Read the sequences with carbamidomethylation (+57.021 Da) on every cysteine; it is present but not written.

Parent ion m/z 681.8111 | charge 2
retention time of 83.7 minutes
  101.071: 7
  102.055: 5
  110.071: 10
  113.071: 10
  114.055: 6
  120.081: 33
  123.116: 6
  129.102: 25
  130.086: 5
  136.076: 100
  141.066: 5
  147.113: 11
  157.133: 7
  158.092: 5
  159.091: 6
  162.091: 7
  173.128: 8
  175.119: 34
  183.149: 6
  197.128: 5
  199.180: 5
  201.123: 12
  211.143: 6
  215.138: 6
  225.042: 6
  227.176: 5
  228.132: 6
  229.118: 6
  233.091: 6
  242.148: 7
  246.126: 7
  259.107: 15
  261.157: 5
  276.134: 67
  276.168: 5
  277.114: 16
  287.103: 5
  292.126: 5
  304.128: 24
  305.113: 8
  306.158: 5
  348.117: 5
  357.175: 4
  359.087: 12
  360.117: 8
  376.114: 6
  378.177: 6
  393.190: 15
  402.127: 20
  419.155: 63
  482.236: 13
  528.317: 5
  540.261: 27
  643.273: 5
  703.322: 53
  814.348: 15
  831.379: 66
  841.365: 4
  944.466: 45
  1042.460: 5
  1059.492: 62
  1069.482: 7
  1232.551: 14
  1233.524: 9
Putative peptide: [Delta:H(2)C(2)]-NYDIQYFSMR
Assignment confidence: 65%
Runners-up: none of these 35%
Measured neutral mass: 1361.608 Da
Peaks accounted for:
- 101.071: imm(Q)
- 113.071: a1
- 120.081: imm(F)
- 136.076: imm(Y)
- 141.066: b1
- 158.092: y1-NH3
- 175.119: y1
- 201.123: int(DI-CO)
- 229.118: int(DI)
- 242.148: int(IQ)
- 276.134: a2
- 287.103: b2-NH3
- 292.126: int(QY)
- 304.128: b2
- 306.158: y2
- 357.175: int(DIQ)
- 393.190: y3
- 402.127: b3-NH3
- 419.155: b3
- 540.261: y4
- 643.273: b5-NH3
- 703.322: y5
- 814.348: y6-NH3
- 831.379: y6
- 944.466: y7
- 1042.460: y8-NH3
- 1059.492: y8

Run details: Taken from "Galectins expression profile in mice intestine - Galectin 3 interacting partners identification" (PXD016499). The sample was sourced from Mus musculus. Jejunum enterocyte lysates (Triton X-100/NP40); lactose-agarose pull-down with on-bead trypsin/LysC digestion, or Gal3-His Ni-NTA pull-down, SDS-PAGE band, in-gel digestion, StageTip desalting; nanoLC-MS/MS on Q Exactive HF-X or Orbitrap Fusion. Experimental condition: strain: C57BL/6; material: jejunum enterocytes. Protease used: trypsin. The method of fragmentation was HCD.